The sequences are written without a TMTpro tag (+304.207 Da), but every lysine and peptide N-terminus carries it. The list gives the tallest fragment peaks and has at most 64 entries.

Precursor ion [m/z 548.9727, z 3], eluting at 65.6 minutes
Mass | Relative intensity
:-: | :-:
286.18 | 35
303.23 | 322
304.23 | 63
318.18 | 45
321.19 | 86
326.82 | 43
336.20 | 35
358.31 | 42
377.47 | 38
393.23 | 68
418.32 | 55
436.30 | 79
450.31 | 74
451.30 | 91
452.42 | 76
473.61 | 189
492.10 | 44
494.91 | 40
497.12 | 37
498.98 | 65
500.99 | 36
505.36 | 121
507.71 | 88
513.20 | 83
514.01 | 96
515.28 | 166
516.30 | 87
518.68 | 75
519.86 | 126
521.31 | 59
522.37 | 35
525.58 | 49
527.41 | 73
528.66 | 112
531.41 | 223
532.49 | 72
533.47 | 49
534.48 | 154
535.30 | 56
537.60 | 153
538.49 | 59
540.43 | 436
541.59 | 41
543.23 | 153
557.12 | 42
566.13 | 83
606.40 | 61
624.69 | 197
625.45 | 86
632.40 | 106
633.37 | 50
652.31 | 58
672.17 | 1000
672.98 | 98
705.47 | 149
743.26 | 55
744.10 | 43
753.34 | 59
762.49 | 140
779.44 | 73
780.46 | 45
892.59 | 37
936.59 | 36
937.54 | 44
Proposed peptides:
- DLVFITHPDQR - 99%
Modified residues: only the fixed ones
Monoisotopic mass: 1643.8956 Da
Matched intensity: 37%
Bonds covered: 7 of 10
Species: Drosophila melanogaster
Precursor neutral mass: 1643.896 Da
Annotated peaks:
  303.23 y2
  326.82 y5^2
  418.32 y3
  505.36 a2
  507.71 y8^2
  515.28 y4
  543.23 precursor-H2O^3
  566.13 b7^2
  632.40 b3
  633.37 b3 isotope
  652.31 y5
  672.17 b9^2
  753.34 y6
  779.44 b4
  780.46 b4 isotope
  892.59 b5

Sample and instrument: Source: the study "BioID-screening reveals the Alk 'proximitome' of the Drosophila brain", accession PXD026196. Source species: Drosophila melanogaster. Proteins were proteolysed with trypsin. MS instrument: Orbitrap Fusion Lumos | fragmentation: CID. The fragment scans are low resolution (about ±0.5 m/z).